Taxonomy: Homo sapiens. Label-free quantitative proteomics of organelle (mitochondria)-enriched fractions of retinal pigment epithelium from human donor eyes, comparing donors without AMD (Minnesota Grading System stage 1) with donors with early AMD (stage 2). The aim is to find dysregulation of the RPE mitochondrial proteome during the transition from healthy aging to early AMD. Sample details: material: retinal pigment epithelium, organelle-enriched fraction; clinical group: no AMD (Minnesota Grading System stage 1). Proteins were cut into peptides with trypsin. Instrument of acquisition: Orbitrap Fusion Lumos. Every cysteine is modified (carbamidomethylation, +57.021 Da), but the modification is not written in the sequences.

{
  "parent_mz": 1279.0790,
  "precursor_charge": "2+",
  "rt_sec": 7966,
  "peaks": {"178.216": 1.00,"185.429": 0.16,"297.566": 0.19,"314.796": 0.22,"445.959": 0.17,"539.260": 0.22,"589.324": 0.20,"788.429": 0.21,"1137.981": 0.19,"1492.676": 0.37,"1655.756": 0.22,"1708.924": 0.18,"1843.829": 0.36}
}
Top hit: APDPWFSTYDSTCQIAQEIAEK (tentative, 60%); else none of these (tentative, 40%)
Precursor neutral mass: 2556.143 Da
Interpreted peaks:
| m/z | ion |
|---|---|
| 589.32 | y5 |
| 788.43 | y7 |
| 1492.68 | y13 |
| 1655.76 | y14 |
| 1843.83 | y16 |